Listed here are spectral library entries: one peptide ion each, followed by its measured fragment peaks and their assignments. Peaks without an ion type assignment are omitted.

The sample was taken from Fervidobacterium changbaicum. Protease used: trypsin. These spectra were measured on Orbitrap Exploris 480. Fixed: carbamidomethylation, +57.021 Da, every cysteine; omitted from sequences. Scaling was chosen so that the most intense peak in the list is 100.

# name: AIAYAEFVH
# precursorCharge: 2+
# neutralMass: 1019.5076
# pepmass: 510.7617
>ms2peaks
(120.08 24) [imm F]
(136.08 32) [imm Y]
(156.08 60) [y1+]
(157.13 100) [a2+]
(185.13 48) [b2+]
(201.09 8) [int AE]
(207.11 15) [int AY-CO]
(235.11 15) [int AY]
(255.14 16) [y2+]
(256.17 9) [b3+]
(277.12 3) [int EF]
(306.15 6) [int AYA]
(348.16 8) [int AEF]
(364.15 5) [int YAE]
(402.21 6) [y3+]
(435.18 7) [int AYAE]
(531.26 7) [y4+]
(602.29 11) [y5+]
(765.36 7) [y6+]
(836.38 15) [y7+]
$$$$
Confidence: confident